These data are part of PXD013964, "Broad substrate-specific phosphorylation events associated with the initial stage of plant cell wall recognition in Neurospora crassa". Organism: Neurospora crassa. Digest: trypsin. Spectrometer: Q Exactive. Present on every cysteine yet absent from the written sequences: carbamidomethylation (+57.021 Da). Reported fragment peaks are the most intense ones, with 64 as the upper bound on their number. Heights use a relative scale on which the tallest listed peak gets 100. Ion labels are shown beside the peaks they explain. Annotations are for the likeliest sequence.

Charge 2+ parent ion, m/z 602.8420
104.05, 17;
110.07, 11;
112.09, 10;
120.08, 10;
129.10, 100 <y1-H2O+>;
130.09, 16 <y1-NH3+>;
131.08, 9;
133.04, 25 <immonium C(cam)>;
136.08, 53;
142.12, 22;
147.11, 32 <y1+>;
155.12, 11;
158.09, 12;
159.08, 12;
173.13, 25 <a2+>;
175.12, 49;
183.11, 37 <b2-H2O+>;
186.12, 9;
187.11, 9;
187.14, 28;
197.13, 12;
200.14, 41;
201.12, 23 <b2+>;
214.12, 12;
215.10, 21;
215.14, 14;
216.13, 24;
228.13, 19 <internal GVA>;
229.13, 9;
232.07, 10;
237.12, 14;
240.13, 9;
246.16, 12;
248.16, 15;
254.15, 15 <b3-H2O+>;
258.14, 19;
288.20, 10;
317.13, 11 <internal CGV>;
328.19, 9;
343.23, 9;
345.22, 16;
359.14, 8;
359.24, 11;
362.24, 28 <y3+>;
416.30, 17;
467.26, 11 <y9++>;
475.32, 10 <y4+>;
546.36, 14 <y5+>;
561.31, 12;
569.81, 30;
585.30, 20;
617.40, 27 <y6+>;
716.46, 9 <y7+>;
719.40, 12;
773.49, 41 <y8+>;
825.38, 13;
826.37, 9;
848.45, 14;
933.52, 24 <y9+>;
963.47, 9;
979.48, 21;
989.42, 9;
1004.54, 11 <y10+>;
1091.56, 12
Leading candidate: LSACGVAAISKK (0.99)
Error: +4.1 ppm
Matched intensity: 40%
Bond coverage: 9 of 11
From protein: Phosphotransferase (emp-1, V5IP98)
Protein positions: 397-408
Observed mass: 1203.669 Da
Stretches of unproven order: L1-S2, S10-K11